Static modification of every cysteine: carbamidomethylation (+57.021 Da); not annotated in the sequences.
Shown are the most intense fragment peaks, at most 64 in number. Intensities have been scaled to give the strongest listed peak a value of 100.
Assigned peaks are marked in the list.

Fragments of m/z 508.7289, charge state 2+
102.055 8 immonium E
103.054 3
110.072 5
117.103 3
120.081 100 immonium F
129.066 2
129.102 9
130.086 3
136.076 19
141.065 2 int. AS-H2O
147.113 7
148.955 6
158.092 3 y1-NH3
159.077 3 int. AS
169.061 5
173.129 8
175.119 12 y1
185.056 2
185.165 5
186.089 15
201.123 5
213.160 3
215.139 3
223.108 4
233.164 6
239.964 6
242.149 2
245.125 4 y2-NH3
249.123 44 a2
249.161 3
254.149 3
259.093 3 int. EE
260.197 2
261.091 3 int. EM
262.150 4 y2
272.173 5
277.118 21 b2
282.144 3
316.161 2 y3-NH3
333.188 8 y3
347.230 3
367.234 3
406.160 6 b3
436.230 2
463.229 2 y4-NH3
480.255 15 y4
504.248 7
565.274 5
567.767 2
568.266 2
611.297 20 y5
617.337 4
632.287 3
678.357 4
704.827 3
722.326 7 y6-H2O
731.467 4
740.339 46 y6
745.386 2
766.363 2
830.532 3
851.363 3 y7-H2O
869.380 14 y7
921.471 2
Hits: {"FEEMFASR": "99%"}
Calculated monoisotopic mass: 1015.4433 Da | Explained intensity: 64% | Residues whose order the peaks leave open: none

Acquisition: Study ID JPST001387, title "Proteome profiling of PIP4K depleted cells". The sample derives from Homo sapiens. Conditions of this sample: strain: U2OS; material: cells. Digestion protease: trypsin. Acquisition instrument: Q Exactive.